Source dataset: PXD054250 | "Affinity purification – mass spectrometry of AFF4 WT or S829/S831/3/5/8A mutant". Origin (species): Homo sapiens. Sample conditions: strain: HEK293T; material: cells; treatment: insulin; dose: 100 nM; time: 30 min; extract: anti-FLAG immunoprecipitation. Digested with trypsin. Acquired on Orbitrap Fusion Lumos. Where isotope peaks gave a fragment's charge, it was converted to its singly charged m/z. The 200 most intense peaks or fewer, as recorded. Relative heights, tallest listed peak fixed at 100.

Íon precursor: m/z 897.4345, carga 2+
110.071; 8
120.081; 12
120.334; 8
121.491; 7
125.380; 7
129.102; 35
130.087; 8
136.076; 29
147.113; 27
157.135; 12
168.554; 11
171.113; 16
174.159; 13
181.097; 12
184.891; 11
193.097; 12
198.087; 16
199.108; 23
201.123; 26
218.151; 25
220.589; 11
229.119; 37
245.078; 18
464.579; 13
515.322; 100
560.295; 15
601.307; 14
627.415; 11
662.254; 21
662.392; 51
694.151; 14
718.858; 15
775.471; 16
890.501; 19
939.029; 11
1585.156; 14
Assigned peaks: 147.11: y1; 218.15: y2; 515.32: y5; 662.39: y6; 775.47: y7; 890.50: y8; 718.86: y13^2; 229.12: b2; 129.10: y1-H2O; 130.09: y1-NH3; 201.12: a2; 171.11: int VA; 181.10: int PT-H2O; 199.11: int PT; 245.08: int DE; 120.08: imm. F
Putative peptide: IDEPTSNM[+15.9949]DIFPTVAK, 0.99
Elemental formula: C78H124N18O28S; Calculated mass: 1792.8553 Da; Precursor error: -0.5 ppm; Share of listed intensity explained: 63%; Bond coverage: 8 of 15; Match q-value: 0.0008; Protein's organism: Homo sapiens; Residues the ladder does not order: I1-D2, P4-M8, P12-V14